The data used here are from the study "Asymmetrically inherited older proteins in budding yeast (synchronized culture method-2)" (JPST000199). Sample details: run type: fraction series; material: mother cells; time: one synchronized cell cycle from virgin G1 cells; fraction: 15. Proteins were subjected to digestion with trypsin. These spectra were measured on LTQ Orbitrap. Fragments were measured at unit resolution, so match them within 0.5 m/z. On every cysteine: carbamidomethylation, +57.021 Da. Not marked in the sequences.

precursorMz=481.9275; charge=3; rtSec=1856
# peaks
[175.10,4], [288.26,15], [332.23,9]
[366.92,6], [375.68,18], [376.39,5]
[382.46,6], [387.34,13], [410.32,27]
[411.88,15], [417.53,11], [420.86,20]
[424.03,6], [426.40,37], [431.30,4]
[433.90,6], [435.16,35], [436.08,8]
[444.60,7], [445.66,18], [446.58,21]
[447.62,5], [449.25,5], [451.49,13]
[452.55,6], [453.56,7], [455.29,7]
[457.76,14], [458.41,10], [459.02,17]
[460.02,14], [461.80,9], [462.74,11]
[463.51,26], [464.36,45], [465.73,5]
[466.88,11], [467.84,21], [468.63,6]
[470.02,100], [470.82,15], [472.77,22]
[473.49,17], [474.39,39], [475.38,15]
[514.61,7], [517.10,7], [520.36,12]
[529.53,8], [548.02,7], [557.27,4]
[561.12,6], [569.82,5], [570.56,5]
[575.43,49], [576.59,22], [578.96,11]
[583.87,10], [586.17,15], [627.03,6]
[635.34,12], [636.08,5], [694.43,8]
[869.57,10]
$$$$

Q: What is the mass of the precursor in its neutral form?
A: Mass (neutral) 1442.761 Da, computed as (m/z − 1.00728) × 3.

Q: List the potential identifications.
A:
1) SSVHHDSLTSVIR(+6) (very high, 98%)

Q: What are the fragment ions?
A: 175.10 -> b2; 332.23 -> b6++; 375.68 -> b7++; 575.43 -> b11++; 586.17 -> y10++; 635.34 -> y11++; 694.43 -> y6

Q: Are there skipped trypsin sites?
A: None present.

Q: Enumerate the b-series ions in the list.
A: b2, b6, b7 and b11.

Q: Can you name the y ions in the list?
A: y6, y10 and y11.

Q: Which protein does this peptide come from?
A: Protein NSG2 (NSG2, P53898), residues 194 to 206.